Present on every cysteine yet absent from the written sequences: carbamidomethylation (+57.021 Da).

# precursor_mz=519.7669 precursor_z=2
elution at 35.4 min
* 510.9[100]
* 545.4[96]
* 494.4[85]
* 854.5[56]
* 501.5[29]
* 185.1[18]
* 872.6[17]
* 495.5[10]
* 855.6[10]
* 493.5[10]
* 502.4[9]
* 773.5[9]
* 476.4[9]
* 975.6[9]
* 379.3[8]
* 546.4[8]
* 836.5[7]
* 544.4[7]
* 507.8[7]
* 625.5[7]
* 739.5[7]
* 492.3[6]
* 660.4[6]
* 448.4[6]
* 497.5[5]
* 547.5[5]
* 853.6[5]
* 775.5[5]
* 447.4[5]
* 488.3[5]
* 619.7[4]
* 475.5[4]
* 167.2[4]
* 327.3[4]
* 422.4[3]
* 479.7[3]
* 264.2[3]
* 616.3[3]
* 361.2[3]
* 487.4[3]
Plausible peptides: {"R[Label:13C(6)15N(4)]VLDMNDR[Label:13C(6)15N(4)]": "near certain"}
Chemical formula: C28[13C]12H71N7[15N]8O14S
Bond coverage: 7 of 7
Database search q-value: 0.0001
From protein: Formate--tetrahydrofolate ligase (fhs, A6QHR5)
Residues: 165-172
Organism: Staphylococcus aureus
Precursor neutral mass: 1037.519 Da
Matched peaks:
167.2 y1-H2O
185.1 y1
379.3 b3
476.4 b4-H2O
494.4 b4
495.5 b4 M+1
510.9 precursor-H2O^2
545.4 y4
546.4 y4 M+1
625.5 b5
660.4 y5
739.5 b6
773.5 y6
836.5 b7-H2O
854.5 b7
855.6 b7 M+1
872.6 y7

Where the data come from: Material from Staphylococcus aureus subsp. aureus str. Newman was analysed. Proteolytic enzyme: trypsin. Which fragmentation method? CID. Expect fragment mass errors of up to 0.5 m/z.